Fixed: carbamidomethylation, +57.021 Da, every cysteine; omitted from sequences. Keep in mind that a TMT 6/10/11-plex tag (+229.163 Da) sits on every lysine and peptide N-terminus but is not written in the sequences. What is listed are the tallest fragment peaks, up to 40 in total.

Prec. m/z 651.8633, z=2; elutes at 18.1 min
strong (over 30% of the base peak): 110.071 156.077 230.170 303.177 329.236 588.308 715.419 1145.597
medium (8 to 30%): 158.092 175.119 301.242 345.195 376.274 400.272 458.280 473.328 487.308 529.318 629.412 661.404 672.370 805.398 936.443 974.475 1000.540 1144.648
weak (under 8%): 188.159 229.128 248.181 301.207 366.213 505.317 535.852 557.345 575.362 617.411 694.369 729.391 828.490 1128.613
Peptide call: VASIDLGDGAR - secure
Modifications: only the fixed ones; Elemental formula: C52[13C]4H96N15[15N]O19; Precursor mass error: -1.7 ppm; Bond coverage: 7 of 10; Observed mass: 1301.712 Da; Order taken from the database: I4-D5, G7-D8, G9-A10
Fragment matches: [(303.177, "y3"), (230.170, "tag ion"), (715.419, "b5"), (588.308, "y6"), (329.236, "b1"), (175.119, "y1"), (301.242, "a1"), (974.475, "y10"), (1000.540, "b8"), (400.272, "b2"), (487.308, "b3"), (158.092, "y1-NH3"), (828.490, "b6"), (1128.613, "b10"), (229.128, "y2-NH3")]

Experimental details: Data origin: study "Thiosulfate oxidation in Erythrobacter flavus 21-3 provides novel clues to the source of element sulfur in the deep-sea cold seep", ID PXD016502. Taxon: Qipengyuania flava. Recorded for this sample: strain: 21-3; genome: CP032228; material: cells; genotype: wild type; medium: 2216E marine broth in artificial seawater. Cleavage enzyme: trypsin. Fragmentation: HCD; instrument: Q Exactive Plus.